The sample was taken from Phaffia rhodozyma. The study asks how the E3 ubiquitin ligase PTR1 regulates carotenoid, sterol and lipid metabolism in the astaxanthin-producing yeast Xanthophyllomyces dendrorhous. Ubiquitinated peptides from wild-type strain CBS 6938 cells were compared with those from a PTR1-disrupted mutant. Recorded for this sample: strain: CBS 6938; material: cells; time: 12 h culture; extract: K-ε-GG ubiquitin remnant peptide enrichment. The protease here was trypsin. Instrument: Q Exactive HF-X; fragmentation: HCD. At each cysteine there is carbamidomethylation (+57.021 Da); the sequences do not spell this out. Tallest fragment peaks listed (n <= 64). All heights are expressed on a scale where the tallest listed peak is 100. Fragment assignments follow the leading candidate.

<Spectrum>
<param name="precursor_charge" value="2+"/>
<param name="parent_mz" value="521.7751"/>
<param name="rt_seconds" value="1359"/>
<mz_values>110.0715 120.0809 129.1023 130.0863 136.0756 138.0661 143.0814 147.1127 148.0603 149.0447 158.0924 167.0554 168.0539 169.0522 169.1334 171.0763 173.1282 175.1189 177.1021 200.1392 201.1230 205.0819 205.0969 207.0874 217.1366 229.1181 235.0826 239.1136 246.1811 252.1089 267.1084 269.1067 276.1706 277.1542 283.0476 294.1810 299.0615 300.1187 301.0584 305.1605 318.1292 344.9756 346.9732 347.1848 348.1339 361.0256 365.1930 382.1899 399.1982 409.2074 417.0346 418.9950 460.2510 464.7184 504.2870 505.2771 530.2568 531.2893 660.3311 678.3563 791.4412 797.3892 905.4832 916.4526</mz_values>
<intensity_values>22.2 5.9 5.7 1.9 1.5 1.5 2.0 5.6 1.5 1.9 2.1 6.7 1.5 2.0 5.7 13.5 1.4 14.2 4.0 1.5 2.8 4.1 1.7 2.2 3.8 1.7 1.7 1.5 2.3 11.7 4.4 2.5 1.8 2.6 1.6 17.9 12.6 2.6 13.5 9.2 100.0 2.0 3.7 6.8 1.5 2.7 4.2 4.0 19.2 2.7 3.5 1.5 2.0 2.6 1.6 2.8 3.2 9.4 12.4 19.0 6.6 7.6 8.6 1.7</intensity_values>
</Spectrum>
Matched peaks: {"175.12": "y1", "678.36": "y6", "791.44": "y7", "905.48": "y8", "252.11": "b2", "365.19": "b3", "158.09": "y1-NH3", "235.08": "b2-NH3", "347.18": "b3-H2O", "110.07": "imm H", "136.08": "imm Y"}
Possible peptides:
#1 HNIPTAAYR | 98%
Chemical formula: C46H71N15O13
Share of listed intensity explained: 23%
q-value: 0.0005
Protein: Aminoimidazole ribonucleotide synthetase (A0A0F7SFQ7)
Protein positions: 122-130
Taxon: Phaffia rhodozyma
Measured neutral mass: 1041.536 Da
Likely interfering peptide: LMHEAIGDR (2+, m/z 521.26): b3 382.19, y4 460.25, y5 531.29, y6 660.33, y7 797.39